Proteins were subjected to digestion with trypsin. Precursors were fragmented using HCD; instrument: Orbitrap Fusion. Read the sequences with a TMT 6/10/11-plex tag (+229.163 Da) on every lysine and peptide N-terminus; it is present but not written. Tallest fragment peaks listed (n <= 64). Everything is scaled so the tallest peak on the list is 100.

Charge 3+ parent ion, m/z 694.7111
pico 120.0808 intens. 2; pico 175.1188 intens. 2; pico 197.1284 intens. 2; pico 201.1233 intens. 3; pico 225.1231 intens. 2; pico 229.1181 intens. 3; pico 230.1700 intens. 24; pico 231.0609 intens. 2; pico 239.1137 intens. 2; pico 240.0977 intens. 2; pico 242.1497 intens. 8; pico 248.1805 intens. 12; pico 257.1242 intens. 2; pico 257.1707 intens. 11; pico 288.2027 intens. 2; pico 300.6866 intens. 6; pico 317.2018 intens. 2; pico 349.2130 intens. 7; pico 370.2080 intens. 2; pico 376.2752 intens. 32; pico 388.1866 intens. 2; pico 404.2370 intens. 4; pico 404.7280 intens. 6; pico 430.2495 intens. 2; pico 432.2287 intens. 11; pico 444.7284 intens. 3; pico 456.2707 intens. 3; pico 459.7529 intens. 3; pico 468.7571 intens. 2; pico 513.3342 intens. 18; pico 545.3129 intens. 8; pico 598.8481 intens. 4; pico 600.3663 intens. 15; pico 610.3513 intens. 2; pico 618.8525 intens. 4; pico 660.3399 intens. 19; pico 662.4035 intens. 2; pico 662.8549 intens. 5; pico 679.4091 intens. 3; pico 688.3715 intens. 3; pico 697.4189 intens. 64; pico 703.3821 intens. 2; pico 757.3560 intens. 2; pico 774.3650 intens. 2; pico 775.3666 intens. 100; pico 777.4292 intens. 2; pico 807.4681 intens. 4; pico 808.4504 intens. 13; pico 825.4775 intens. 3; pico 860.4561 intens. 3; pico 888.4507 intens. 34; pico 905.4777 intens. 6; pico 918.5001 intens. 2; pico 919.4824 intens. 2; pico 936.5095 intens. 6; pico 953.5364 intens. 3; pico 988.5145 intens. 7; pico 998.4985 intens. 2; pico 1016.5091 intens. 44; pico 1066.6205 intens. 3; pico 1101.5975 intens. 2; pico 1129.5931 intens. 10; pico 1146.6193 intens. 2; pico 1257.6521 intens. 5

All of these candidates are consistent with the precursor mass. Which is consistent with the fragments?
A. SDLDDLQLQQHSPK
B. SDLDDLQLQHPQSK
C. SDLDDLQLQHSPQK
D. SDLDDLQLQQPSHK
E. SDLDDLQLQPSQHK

The peptide is SDLDDLQLQQPSHK (D).

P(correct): 99%
Identified fragments:
m/z 201.1233: DL-CO internal
m/z 229.1181: DL internal
m/z 230.1700: cleaved tag
m/z 231.0609: DD internal
m/z 242.1497: LQ internal
m/z 257.1242: QQ internal
m/z 257.1707: y2^2+
m/z 300.6866: y3^2+
m/z 317.2018: b1
m/z 349.2130: y4^2+
m/z 370.2080: QLQ internal
m/z 376.2752: y1
m/z 404.2370: a2
m/z 404.7280: y5-NH3^2+
m/z 432.2287: b2
m/z 468.7571: y6-NH3^2+
m/z 513.3342: y2
m/z 545.3129: b3
m/z 600.3663: y3
m/z 660.3399: b4
m/z 679.4091: y4-H2O
m/z 697.4189: y4
m/z 703.3821: y10-NH3^2+
m/z 757.3560: b5-H2O
m/z 775.3666: b5
m/z 807.4681: y5-H2O
m/z 808.4504: y5-NH3
m/z 825.4775: y5
m/z 860.4561: a6
m/z 888.4507: b6
m/z 936.5095: y6-NH3
m/z 953.5364: y6
m/z 988.5145: a7
m/z 998.4985: b7-H2O
m/z 1016.5091: b7
m/z 1066.6205: y7
m/z 1101.5975: a8
m/z 1129.5931: b8
m/z 1257.6521: b9